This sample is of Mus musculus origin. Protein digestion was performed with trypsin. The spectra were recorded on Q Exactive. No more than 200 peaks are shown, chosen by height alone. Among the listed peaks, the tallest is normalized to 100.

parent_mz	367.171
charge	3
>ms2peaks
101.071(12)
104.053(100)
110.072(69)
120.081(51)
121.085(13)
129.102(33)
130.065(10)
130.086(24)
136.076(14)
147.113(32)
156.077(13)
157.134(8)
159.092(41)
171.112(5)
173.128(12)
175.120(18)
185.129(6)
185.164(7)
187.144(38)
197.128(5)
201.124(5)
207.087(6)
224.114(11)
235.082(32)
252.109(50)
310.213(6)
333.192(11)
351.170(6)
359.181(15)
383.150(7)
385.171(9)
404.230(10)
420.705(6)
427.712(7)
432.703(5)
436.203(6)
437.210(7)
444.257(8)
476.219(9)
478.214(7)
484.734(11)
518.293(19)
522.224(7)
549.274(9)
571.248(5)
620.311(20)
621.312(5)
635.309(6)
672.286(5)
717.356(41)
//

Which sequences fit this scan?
{"MNHPTDAWK": 0.99}

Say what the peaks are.
104.05 imm M | 110.07 imm H | 129.10 y_1-H2O | 130.09 y_1-NH3 | 147.11 y_1 | 159.09 imm W | 224.11 int(NH-CO) | 252.11 int(NH) | 333.19 y_2 | 359.18 y_6²⁺ | 383.15 b_3 | 385.17 int(PTDA) | 404.23 y_3 | 427.71 y_7²⁺ | 476.22 y_8-NH3²⁺ | 484.73 y_8²⁺ | 571.25 int(PTDAW) | 620.31 y_5 | 621.31 y_5 M+1 | 717.36 y_6